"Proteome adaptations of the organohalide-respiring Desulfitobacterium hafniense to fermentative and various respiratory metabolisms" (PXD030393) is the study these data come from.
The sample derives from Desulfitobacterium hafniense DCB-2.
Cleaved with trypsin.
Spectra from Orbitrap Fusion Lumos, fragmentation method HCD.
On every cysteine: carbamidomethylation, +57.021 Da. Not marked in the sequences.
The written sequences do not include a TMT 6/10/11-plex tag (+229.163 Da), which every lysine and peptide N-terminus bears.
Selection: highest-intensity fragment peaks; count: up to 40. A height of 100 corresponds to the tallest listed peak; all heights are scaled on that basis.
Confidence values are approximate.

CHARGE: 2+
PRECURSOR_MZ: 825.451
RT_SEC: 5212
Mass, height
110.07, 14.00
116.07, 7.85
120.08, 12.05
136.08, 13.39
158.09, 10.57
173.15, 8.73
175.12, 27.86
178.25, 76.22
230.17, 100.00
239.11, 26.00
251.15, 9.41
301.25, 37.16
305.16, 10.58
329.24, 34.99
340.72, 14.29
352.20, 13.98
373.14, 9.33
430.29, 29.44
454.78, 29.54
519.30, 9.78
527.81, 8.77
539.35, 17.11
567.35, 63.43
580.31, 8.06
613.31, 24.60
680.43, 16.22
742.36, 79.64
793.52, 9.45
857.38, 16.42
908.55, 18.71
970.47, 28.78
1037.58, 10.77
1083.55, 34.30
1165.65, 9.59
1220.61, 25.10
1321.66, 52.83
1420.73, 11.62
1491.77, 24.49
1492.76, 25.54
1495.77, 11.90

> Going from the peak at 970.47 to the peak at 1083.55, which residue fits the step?
The residue mass of leucine or isoleucine (L/I) is 113.08, which matches the gap of 113.08.

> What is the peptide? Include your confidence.
VTHILDEQYFR
Conf.: 99%

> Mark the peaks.
230.17 -> whole tag, 742.36 -> y5, 567.35 -> b3, 1321.66 -> y10, 301.25 -> a1, 329.24 -> b1, 1083.55 -> y8, 454.78 -> b6++, 430.29 -> b2, 970.47 -> y7, 175.12 -> y1, 239.11 -> internal TH, 1220.61 -> y9, 613.31 -> y4, 908.55 -> b6, 539.35 -> a3, 857.38 -> y6, 680.43 -> b4, 110.07 -> Imm-H, 352.20 -> internal THI, 136.08 -> Imm-Y, 120.08 -> Imm-F, 1037.58 -> b7, 305.16 -> y2-NH3, 158.09 -> y1-NH3, 519.30 -> b7++, 1165.65 -> b8, 793.52 -> b5, 251.15 -> internal HI, 373.14 -> internal DEQ

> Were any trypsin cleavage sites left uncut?
None were missed.

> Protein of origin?
Putative pyruvate, phosphate dikinase regulatory protein (Dhaf_4252, B8FUI8), residues 112 to 122.